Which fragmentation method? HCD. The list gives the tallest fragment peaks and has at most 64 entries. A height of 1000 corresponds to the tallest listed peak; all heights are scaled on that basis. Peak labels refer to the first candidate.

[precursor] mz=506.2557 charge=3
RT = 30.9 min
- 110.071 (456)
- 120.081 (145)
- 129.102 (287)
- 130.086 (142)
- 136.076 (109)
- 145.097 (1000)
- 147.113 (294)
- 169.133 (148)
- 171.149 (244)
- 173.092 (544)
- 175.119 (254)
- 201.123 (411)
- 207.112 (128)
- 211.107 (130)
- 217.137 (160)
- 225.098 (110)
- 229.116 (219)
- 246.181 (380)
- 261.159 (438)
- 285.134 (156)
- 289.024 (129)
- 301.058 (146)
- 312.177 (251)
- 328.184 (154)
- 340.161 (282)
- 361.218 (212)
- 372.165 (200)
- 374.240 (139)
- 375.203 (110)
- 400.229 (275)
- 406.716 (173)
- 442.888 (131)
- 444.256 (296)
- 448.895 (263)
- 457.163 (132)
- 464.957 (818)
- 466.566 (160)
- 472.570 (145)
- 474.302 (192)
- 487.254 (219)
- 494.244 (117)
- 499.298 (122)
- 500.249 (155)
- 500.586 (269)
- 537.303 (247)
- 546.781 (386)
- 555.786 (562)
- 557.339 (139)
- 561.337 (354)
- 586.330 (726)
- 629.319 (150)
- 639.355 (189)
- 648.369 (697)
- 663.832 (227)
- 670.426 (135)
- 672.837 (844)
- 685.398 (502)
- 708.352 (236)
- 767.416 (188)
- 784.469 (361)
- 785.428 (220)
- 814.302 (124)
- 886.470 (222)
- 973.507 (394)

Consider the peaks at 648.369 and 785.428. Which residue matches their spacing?
The gap amounts to 137.059; the matching residue is histidine (H) at residue mass 137.059.

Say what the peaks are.
* 175.12 = y1
* 361.22 = y3
* 474.30 = y4
* 561.34 = y5
* 648.37 = y6
* 785.43 = y7
* 886.47 = y8
* 973.51 = y9
* 487.25 = y9^2
* 555.79 = y10^2
* 629.32 = y11^2
* 672.84 = y12^2
* 448.90 = y12^3
* 708.35 = y13^2
* 472.57 = y13^3
* 173.09 = b2
* 767.42 = y7-18
* 546.78 = y10-18^2
* 663.83 = y12-18^2
* 145.10 = a2
* 500.25 = prec-18^3
* 500.59 = prec-17^3
* 201.12 = internal SL
* 225.10 = internal HS
* 285.13 = internal FH
* 372.17 = internal SFH
* 110.07 = immonium H
* 120.08 = immonium F

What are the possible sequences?
* TASFHSTHSSLVSR: confident